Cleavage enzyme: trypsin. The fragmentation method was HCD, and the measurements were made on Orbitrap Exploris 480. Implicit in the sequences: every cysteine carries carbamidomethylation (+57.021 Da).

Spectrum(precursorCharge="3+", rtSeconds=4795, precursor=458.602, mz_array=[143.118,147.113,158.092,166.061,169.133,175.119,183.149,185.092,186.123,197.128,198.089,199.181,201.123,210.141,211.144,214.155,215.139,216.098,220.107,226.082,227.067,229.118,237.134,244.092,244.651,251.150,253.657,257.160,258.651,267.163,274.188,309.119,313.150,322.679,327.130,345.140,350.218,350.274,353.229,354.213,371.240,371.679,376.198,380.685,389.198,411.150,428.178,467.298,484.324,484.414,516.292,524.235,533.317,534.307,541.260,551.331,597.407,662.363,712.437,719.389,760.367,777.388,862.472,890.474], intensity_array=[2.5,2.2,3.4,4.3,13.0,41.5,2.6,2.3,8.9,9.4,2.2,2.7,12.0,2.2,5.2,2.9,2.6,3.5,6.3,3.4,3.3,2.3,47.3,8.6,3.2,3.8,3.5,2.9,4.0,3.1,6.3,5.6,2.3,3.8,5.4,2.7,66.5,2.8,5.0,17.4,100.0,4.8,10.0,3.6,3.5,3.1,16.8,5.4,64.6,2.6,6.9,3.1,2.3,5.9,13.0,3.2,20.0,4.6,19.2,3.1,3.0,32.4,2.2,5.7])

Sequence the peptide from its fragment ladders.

Precursor at m/z 458.602 and 3+, hence neutral mass 1372.784 Da.

Reading from the C-terminal end, the y series starts at water plus a proton (19.018):
y1 175.119: +156.101 = R
y2 274.188: +99.069 = V
y3 371.240: +97.052 = P
y4 484.324: +113.084 = L/I
y5 597.407: +113.083 = L/I
y6 712.437: +115.030 = D
What is left from the last y ion to MH+: 661.35 = residues left unassigned

b ions read from the N-terminal end; the starting point is a proton (1.007):
b2 237.134: +236.127 = a gap that fits H + V (order open)
b3 350.218: +113.084 = L/I
b5 534.307: +184.089 = a gap that fits P + S (order open)
b6 662.363: +128.056 = Q
b7 777.388: +115.025 = D
b8 890.474: +113.086 = L/I

Putting the steps together: {236.127}L{184.089}QDLLPVR. This is not a full sequence. Read L as L or I.

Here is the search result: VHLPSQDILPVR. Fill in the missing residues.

236.127: VH, 236.127 by calculation
184.089: PS, 184.085 by calculation
Calculated mass 1372.783 Da; observed 1372.784 Da.

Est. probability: 0.99
Peak identities:
- y1, 175.119
- y2, 274.188
- y3, 371.240
- y3^2+, 186.123
- y4, 484.324
- y5, 597.407
- y6, 712.437
- b2, 237.134
- b3, 350.218
- b5, 534.307
- b6, 662.363
- b7, 777.388
- b7^2+, 389.198
- b8, 890.474
- y1-NH3, 158.092
- y2-NH3, 257.160
- y3-H2O, 353.229
- y3-NH3, 354.213
- y4-NH3, 467.298
- b5-H2O, 516.292
- b5-H2O^2+, 258.651
- b6-H2O^2+, 322.679
- b7-NH3, 760.367
- b7-NH3^2+, 380.685
- a8, 862.472
- int. PV-CO, 169.133
- int. LP-CO, 183.149
- int. PS, 185.092
- int. PV, 197.128
- int. SQ-H2O, 198.089
- int. DI-CO, 201.123
- int. LP, 211.144
- int. SQ, 216.098
- int. DI, 229.118
- int. QD, 244.092
- int. HL, 251.150
- int. PSQ, 313.150
- int. PSQD, 428.178
- int. PSQDI, 541.260